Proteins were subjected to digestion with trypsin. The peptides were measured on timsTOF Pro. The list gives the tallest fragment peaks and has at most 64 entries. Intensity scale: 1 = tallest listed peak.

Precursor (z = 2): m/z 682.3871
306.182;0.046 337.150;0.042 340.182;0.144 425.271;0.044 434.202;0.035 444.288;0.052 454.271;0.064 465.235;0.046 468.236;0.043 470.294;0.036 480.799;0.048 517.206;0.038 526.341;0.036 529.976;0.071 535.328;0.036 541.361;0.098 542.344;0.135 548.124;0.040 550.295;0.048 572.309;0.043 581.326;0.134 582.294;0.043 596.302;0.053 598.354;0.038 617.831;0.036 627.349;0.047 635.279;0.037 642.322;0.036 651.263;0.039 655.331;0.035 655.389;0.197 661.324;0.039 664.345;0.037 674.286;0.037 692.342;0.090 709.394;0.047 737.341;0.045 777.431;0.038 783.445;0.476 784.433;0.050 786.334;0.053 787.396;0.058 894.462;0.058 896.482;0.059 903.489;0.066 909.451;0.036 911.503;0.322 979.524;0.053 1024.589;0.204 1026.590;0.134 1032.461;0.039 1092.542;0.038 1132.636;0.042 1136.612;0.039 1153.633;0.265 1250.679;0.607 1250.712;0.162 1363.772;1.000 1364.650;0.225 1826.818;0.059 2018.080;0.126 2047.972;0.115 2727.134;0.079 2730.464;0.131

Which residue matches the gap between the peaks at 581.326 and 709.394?
Taking the difference yields 128.068, in agreement with glutamine (Q), residue mass 128.059.

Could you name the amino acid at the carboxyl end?
R, that is, arginine.

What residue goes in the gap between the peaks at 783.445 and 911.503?
The distance between the peaks is 128.058, which fits the residue mass of glutamine (Q), 128.059.

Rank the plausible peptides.
1. LPELQQNPLVGR (99%)

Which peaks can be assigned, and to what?
340.182 [b(3)+] | 444.288 [y(4)+] | 581.326 [b(5)+] | 596.302 [internal PELQQ] | 655.389 [y(6)+] | 709.394 [b(6)+] | 783.445 [y(7)+] | 894.462 [y(8)-NH3+] | 911.503 [y(8)+] | 1024.589 [y(9)+] | 1132.636 [b(10)+] | 1136.612 [y(10)-NH3+] | 1153.633 [y(10)+] | 1250.679 [y(11)+] | 1363.772 [precursor+]

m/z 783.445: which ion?
The ion at m/z 783.445 is y(7)+, corresponding to the last 7 residues (QNPLVGR), charge 1+.

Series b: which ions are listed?
b3, b5, b6 and b10.